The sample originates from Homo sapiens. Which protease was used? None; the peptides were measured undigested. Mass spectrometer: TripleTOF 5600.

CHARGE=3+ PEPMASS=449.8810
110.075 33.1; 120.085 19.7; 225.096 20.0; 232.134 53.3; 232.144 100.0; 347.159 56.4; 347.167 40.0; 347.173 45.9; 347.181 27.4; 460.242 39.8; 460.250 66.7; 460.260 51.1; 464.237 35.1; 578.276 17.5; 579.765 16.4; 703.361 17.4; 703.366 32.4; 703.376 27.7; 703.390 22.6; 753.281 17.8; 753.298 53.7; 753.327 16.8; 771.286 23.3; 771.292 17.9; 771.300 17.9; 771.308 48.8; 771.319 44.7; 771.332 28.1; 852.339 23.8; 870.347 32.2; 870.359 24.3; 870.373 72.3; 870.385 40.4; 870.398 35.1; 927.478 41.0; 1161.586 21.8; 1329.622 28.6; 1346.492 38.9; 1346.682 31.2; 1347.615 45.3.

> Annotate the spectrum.
- y(2), 232.144
- y(3), 347.167
- y(4), 460.250
- y(9)²⁺, 464.237
- b(12)-H2O²⁺, 578.276
- y(7), 703.376
- b(8)-H2O, 771.308
- b(9)-H2O, 870.373
- y(9), 927.478
- y(11), 1161.586

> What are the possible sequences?
EGSFSHGSVIDGR (secure, 99%)

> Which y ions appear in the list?
y2, y3, y4, y7, y9 and y11.

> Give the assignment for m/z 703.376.
At m/z 703.376: y(7), corresponding to the last 7 residues (GSVIDGR), charge 1+.

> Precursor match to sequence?
Error in ppm: -0.2 (calculated m/z 449.8811).